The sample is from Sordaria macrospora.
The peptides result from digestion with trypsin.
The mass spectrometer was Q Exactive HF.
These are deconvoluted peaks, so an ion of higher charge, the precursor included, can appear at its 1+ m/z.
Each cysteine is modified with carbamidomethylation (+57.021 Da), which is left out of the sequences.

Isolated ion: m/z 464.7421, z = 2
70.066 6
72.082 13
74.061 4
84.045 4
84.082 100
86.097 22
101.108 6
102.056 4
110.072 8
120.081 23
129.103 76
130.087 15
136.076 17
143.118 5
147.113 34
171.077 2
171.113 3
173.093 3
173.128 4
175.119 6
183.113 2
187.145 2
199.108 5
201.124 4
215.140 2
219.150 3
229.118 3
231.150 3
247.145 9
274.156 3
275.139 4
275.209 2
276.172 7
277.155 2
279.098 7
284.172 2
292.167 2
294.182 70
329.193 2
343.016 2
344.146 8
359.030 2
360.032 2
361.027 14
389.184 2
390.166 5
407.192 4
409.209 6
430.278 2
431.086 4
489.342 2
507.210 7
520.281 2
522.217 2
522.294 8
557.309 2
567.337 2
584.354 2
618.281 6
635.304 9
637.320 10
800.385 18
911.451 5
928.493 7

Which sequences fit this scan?
KYDLDFK
ID confidence: 0.99

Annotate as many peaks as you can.
147.113: y(1) | 294.182: y(2) | 409.209: y(3) | 522.294: y(4) | 637.320: y(5) | 800.385: y(6) | 292.167: b(2) | 407.192: b(3) | 520.281: b(4) | 635.304: b(5) | 129.103: y(1)-H2O | 130.087: y(1)-NH3 | 276.172: y(2)-H2O | 277.155: y(2)-NH3 | 274.156: b(2)-H2O | 275.139: b(2)-NH3 | 389.184: b(3)-H2O | 390.166: b(3)-NH3 | 618.281: b(5)-NH3 | 101.108: a(1) | 201.124: DL-CO internal | 229.118: DL internal | 279.098: YD internal | 344.146: DLD internal | 507.210: YDLD internal | 84.082: immonium K-NH3 | 86.097: immonium L/I | 120.081: immonium F | 136.076: immonium Y

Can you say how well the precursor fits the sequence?
The expected m/z is 464.7424, making the error -0.6 ppm.

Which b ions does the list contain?
b2, b3, b4 and b5.